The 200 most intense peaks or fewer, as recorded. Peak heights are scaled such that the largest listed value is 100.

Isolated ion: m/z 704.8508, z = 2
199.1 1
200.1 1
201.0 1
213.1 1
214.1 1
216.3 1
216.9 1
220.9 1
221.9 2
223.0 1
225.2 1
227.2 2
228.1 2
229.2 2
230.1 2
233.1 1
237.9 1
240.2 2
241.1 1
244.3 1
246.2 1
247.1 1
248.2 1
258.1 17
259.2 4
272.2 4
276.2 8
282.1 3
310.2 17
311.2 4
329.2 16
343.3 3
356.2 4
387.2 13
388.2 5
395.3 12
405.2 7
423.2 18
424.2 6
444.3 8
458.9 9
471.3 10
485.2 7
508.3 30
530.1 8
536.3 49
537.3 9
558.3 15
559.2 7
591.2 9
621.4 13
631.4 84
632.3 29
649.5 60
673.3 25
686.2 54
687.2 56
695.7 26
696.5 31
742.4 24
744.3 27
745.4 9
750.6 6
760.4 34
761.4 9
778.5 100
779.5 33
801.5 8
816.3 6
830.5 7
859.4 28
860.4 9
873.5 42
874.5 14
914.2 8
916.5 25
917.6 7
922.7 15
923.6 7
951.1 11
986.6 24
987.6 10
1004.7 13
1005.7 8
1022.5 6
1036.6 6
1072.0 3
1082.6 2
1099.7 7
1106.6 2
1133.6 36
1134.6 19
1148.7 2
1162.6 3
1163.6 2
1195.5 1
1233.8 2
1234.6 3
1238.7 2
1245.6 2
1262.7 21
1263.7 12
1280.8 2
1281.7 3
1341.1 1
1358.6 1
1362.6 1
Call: [Carbamidomethyl]-DHLIIEPEEEK
Confidence in the match: 55%
Could also be: D[Carbamidomethyl]HLIIEPEEEK (10%); DH[Carbamidomethyl]LIIEPEEEK (5%)
Ions assigned for the leading candidate: y2-H2O = 258.1, y2 = 276.2, a2 = 282.1, b2 = 310.2, y3-H2O = 387.2, a3 = 395.3, b3 = 423.2, b3 13C = 424.2, a4 = 508.3, b4 = 536.3, b4 13C = 537.3, a5 = 621.4, y5 = 631.4, y5 13C = 632.3, b5 = 649.5, y6-H2O = 742.4, y6 = 760.4, y6 13C = 761.4, b6 = 778.5, b6 13C = 779.5, y7 = 873.5, y7 13C = 874.5, y8 = 986.6, y8 13C = 987.6, b8 = 1004.7, b8 13C = 1005.7, y9 = 1099.7, b9 = 1133.6, b9 13C = 1134.6, a10 = 1234.6, b10-NH3 = 1245.6, b10 = 1262.7, b10 13C = 1263.7

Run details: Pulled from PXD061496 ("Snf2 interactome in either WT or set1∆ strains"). Taxonomy: Saccharomyces cerevisiae. Experimental condition: material: Snf2-GFP affinity purification; extract: GFP nanobody pull-down, in-gel trypsin digest. Digestion was done with trypsin. Which instrument? Orbitrap Fusion. Fragment tolerance: 0.5 m/z.